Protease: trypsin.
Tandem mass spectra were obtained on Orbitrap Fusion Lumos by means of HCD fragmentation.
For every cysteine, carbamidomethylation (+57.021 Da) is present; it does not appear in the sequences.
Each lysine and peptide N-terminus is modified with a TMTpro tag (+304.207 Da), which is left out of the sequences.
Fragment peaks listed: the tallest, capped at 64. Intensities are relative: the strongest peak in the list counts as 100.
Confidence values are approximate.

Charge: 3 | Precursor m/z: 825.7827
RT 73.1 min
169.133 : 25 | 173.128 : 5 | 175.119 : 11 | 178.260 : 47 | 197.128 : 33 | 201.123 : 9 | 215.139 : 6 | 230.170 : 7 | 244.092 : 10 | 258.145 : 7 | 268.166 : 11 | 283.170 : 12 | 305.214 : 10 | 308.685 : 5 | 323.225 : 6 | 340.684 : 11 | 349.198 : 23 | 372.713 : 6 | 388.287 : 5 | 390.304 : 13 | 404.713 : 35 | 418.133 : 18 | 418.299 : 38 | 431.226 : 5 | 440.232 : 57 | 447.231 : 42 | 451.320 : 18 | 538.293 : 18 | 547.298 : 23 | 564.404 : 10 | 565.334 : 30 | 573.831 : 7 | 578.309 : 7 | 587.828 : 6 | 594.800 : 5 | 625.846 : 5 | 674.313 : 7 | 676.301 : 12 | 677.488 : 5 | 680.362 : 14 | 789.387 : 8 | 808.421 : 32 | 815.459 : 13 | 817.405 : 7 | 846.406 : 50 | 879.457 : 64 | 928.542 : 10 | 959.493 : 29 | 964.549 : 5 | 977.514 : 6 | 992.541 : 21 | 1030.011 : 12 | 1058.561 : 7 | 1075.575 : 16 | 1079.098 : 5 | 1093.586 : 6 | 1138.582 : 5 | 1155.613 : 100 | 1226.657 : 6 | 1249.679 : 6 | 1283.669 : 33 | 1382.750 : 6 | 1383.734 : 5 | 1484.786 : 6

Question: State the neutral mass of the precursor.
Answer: 2474.326 Da, from (m/z − 1.00728) × 3.

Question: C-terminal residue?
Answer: Arginine, R.

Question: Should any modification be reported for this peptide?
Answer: Yes, it is modified: oxidation on M2.

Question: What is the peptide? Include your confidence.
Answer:
1. IM(+15.99)DQAITVGAPVIGLNDSGGAR: secure, 99%

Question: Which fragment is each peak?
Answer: 175.119 y1 | 447.231 y5 | 676.301 y7 | 789.387 y8 | 846.406 y9 | 959.493 y10 | 1058.561 y11 | 1155.613 y12 | 578.309 y12++ | 1226.657 y13 | 1283.669 y14 | 1382.750 y15 | 418.299 b1 | 565.334 b2 | 680.362 b3 | 808.421 b4 | 879.457 b5 | 992.541 b6 | 1093.586 b7 | 1249.679 b9 | 1138.582 y12-NH3 | 815.459 b5-CH4SO | 928.542 b6-CH4SO | 1075.575 b7-H2O | 390.304 a1 | 964.549 a6 | 169.133 int. PV-CO | 173.128 int. TV-CO | 197.128 int. PV | 201.123 int. TV | 215.139 int. IT | 244.092 int. DQ | 258.145 int. TVG | 268.166 int. APV | 305.214 whole tag

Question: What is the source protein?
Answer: Propionyl-CoA carboxylase beta chain, mitochondrial (Pccb, Q99MN9), residues 146 to 167.

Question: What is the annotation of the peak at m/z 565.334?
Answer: The ion b2 accounts for m/z 565.334: the first 2 residues (IM), charge 1+.

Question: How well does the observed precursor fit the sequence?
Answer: The mass error is +5.6 ppm, as the calculated m/z is 825.7781.